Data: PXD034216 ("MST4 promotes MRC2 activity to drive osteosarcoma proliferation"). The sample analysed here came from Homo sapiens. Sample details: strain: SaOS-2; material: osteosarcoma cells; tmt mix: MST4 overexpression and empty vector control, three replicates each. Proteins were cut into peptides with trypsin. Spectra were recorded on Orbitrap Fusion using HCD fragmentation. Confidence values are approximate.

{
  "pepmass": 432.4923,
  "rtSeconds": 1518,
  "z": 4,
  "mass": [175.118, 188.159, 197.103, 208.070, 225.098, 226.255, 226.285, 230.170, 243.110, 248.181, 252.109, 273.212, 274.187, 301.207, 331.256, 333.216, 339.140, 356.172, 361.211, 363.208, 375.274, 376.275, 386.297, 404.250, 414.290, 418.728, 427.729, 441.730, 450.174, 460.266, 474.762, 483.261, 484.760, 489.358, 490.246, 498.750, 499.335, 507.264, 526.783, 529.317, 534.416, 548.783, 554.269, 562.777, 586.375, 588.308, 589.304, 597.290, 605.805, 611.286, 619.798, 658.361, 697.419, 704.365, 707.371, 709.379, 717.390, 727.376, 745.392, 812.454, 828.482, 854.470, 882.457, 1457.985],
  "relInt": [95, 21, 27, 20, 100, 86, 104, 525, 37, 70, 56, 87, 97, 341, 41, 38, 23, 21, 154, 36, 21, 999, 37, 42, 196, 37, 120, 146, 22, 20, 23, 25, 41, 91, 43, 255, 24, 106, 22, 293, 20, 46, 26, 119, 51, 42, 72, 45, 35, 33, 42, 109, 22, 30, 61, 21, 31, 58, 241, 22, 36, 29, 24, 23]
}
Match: [+229.1629]-ALDESHNQNLK[+229.1629], 99%
Mods: a TMT 6/10/11-plex tag on the N-terminus and a TMT 6/10/11-plex tag on K11 | Chemical formula: C68[13C]8H125N19[15N]2O24 | Theoretical neutral mass: 1725.9415 Da | Backbone bonds with an ion: 10 of 10 | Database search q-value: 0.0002 | Protein match: Serine/threonine-protein kinase 10 (STK10, O94804) | Position in protein: 901-911 | Species: Homo sapiens | Measured neutral mass: 1725.940 Da | Order not shown by the fragments: none
Fragment assignments:
ion	m/z
int. SH-CO	197.103
int. SH	225.098
intact tag	230.170
int. NQ	243.110
int. HN	252.109
a1	273.212
b1	301.207
int. SHN	339.140
y1	376.275
a2	386.297
b2	414.290
b6++	441.730
y2	489.358
b7++	498.750
y7-NH3++	526.783
b3	529.317
b8-NH3++	554.269
b8++	562.777
y3-NH3	586.375
b9-NH3++	611.286
b9++	619.798
b4	658.361
b5-H2O	727.376
b5	745.392
y5-NH3	828.482
b6	882.457